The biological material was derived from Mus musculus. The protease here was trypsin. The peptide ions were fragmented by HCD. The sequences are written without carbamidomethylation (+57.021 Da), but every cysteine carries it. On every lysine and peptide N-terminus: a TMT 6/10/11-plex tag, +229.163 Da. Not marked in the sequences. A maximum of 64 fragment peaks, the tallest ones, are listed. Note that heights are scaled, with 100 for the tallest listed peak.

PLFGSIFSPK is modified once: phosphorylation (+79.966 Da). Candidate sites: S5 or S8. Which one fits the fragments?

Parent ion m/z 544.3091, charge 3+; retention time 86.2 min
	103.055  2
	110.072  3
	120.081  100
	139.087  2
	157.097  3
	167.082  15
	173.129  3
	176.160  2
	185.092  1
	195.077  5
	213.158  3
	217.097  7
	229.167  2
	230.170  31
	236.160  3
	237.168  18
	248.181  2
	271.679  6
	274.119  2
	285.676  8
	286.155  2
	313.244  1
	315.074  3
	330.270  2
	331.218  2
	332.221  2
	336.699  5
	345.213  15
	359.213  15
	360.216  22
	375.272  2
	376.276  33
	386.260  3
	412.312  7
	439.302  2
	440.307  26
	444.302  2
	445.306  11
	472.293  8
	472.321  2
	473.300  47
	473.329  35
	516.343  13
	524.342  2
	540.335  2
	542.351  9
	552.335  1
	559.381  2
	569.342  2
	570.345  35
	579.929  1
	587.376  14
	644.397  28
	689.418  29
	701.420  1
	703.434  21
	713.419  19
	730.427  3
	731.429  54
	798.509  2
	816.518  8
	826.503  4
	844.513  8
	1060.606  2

The answer is S8, corresponding to PLFGSIFS[Phospho]PK. A modification at S8 accounts for b5 at 731.429 and b6 at 844.513, whereas one at S5 does not.

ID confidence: very high
Interpreted peaks:
| m/z | ion |
|---|---|
| 120.081 | imm. F |
| 731.429 | b5 |
| 473.329 | y2 |
| 376.276 | y1 |
| 230.170 | tag ion |
| 689.418 | y4-H3PO4 |
| 644.397 | b4 |
| 440.307 | b2 |
| 703.434 | a5 |
| 713.419 | b5-H2O |
| 237.168 | y2++ |
| 345.213 | y4-H3PO4++ |
| 587.376 | b3 |
| 542.351 | y3-H3PO4 |
| 816.518 | a6 |
| 844.513 | b6 |
| 412.312 | a2 |
| 271.679 | y3-H3PO4++ |
| 826.503 | b6-H2O |
| 315.074 | int(FS[Phospho]) |
| 559.381 | a3 |
| 1060.606 | b8-H3PO4 |